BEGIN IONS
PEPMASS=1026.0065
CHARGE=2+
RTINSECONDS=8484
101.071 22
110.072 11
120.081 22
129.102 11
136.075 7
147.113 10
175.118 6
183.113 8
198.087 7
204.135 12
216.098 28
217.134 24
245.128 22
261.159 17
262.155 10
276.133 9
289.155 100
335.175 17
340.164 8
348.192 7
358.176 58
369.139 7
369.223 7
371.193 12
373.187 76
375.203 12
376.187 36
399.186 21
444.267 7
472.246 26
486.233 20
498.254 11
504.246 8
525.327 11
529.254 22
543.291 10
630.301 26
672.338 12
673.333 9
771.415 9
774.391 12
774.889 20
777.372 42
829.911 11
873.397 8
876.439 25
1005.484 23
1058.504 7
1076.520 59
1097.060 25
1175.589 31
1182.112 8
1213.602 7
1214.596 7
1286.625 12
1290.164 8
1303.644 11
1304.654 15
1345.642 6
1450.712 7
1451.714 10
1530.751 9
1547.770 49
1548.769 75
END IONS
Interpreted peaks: y1 at 147.113, y2 at 204.135, y3 at 335.175, y5 at 529.254, y6 at 630.301, y7 at 777.372, y9 at 1005.484, y10 at 1076.520, y12 at 1303.644, y13 at 1450.712, y14 at 1547.770, y14^2 at 774.391, b2 at 289.155, b3 at 376.187, b4 at 504.246, y1-18 at 129.102, y10-18 at 1058.504, y12-17 at 1286.625, y14-17 at 1530.751, y15-17^2 at 829.911, b3-18 at 358.176, b4-18 at 486.233, a2 at 261.159, a3 at 348.192, int SQ-18 at 198.087, int SQ at 216.098, int PF-28 at 217.134, int PF at 245.128, int FQ at 276.133, int QPF at 373.187, int FQV at 375.203, int PFQVA at 543.291, int PFQVAE at 672.338, Imm-Q at 101.071, Imm-H at 110.072, Imm-F at 120.081, y14^2 isotope at 774.889, y12 isotope at 1304.654, y13 isotope at 1451.714, y14 isotope at 1548.769
First choice: [Formyl]-FLSQPFQVAEVFTGHMGK
P(correct): 80%
Close rivals: none
Neutral mass: 2049.998 Da

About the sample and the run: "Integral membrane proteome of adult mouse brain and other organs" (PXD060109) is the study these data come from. Organism of origin: Mus musculus. Recorded for this sample: genotype: wild type; material: skeletal muscle; extract: integral membrane fraction (carbonate-extracted); time: adult. Protein cleavage by trypsin.